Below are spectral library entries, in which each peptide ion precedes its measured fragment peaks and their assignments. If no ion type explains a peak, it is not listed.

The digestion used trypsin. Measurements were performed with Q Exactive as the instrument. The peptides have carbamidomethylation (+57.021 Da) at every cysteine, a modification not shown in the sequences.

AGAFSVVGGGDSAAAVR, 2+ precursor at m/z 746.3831
<peaks>
- 175.118 <75> = y1+
- 200.102 <68> = b3+
- 319.175 <78> = a4+
- 347.170 <13> = b4+
- 515.259 <100> = b6-H2O+
- 533.269 <55> = b6+
- 574.328 <377> = y6+
- 803.398 <179> = b10+
- 860.418 <1000> = y10+
- 959.486 <830> = y11+
- 1058.552 <131> = y12+
- 1145.583 <172> = y13+
</peaks>
Conf.: 0.99

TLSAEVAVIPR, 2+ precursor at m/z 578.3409
<peaks>
- 175.118 <551> = y1+
- 185.164 <217> = int(VI-CO)
- 187.143 <1000> = a2+
- 201.122 <135> = int(LS)
- 213.159 <151> = int(VI)
- 215.138 <448> = b2+
- 272.170 <111> = y2+
- 288.117 <39> = int(SAE)
- 385.253 <39> = y3+
- 484.321 <86> = y4+
- 555.358 <292> = y5+
- 654.426 <311> = y6+
- 783.467 <220> = y7+
- 854.507 <140> = y8+
- 941.535 <840> = y9+
</peaks>
Conf.: 0.99

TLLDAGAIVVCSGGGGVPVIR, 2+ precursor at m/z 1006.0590
<peaks>
- 175.118 <312> = y1+
- 187.143 <138> = a2+
- 215.137 <317> = b2+
- 229.117 <44> = int(LD)
- 288.201 <83> = y2+
- 484.320 <1000> = y4+
- 624.331 <253> = b7-H2O+
- 642.339 <258> = b7+
- 755.424 <103> = b8+
- 811.474 <194> = y9+
- 854.493 <40> = b9+
- 898.507 <174> = y10+
- 1058.534 <579> = y11+
- 1157.601 <756> = y12+
- 1256.670 <835> = y13+
- 1369.754 <377> = y14+
</peaks>
Conf.: 0.99

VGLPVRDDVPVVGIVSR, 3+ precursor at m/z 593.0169
<peaks>
- 169.133 <387> = int(PV-CO)
- 175.118 <401> = y1+
- 197.128 <298> = int(PV)
- 413.757 <183> = y8++
- 474.299 <46> = y4+
- 531.322 <1000> = y5+
- 630.391 <894> = y6+
- 729.454 <45> = y7+
- 754.431 <308> = y14++
- 826.512 <296> = y8+
- 852.452 <542> = b8+
- 951.524 <561> = b9+
- 1147.651 <46> = b11+
</peaks>
Conf.: 0.99

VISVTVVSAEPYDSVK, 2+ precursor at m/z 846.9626
<peaks>
- 147.112 <91> = y1+
- 185.164 <647> = a2+
- 201.123 <178> = int(IS)
- 213.159 <372> = b2+
- 282.180 <580> = b3-H2O+
- 300.190 <199> = b3+
- 482.295 <325> = b5-H2O+
- 708.352 <966> = y6+
- 908.433 <316> = y8+
- 995.464 <916> = y9+
- 1094.531 <1000> = y10+
- 1193.605 <184> = y11+
- 1294.648 <420> = y12+
</peaks>
Conf.: 0.90

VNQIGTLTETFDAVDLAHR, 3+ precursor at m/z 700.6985
<peaks>
- 175.118 <208> = y1+
- 197.090 <51> = b2-NH3+
- 214.117 <461> = b2+
- 243.107 <319> = int(NQ)
- 312.175 <185> = y2+
- 325.148 <52> = b3-NH3+
- 342.174 <1000> = b3+
- 383.212 <240> = y3+
- 496.296 <449> = y4+
- 611.322 <746> = y5+
- 687.832 <134> = y12++
- 710.389 <339> = y6+
- 781.425 <522> = y7+
- 823.406 <357> = y15++
- 896.451 <690> = y8+
- 1043.517 <527> = y9+
- 1144.566 <585> = y10+
- 1273.605 <223> = y11+
- 1374.657 <292> = y12+
</peaks>
Conf.: 0.99